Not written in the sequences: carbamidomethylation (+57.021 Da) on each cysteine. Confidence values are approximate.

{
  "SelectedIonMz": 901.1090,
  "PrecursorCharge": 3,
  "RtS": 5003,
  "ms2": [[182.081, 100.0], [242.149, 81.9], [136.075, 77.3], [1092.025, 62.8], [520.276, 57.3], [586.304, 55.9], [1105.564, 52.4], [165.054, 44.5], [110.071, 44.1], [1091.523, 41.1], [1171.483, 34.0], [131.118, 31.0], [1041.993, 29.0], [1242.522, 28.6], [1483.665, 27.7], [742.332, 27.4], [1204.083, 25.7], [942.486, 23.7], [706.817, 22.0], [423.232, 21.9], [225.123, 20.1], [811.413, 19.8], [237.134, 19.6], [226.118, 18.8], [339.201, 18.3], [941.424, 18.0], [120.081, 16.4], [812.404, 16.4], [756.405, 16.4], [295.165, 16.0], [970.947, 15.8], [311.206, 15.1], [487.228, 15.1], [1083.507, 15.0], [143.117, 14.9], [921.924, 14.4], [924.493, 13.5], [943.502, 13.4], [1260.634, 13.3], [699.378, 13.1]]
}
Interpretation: LQPFHSTELEDDAIYSVHVPAGLY - near certain
Mods: none | Elemental formula: C124H181N29O39 | Calculated monoisotopic mass: 2700.3071 Da | Mass error: -0.7 ppm | Intensity explained: 72% | Precursor neutral mass: 2700.305 Da | Order not shown by the fragments: L1-Q2, F4-T7, E8-D12, Y15-V17, P20-G22
Annotation: 182.08 y1, 295.17 y2, 520.28 y5, 756.41 y7, 1105.56 y10, 242.15 b2, 339.20 b3, 811.41 b7, 706.82 b12++, 1483.67 b13, 742.33 b13++, 1041.99 b18++, 1091.52 b19++, 1204.08 b22++, 1260.63 b23++, 924.49 y9-H2O, 225.12 b2-NH3, 311.21 a3, 226.12 internal QP, 237.13 internal VH, 423.23 internal SVHV, 487.23 internal YSVH, 110.07 Imm-H, 120.08 Imm-F, 136.08 Imm-Y, 1092.03 b19++ M+1

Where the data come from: The biological source of the sample is Homo sapiens. Recorded for this sample: extract: whole proteome; method: triplex SILAC (light/medium/heavy), basic reversed-phase fractionation, Q Exactive; silac mix: light lenalidomide 1 uM, medium lenalidomide 10 uM, heavy DMSO; fraction: 10. The data were collected using HCD fragmentation.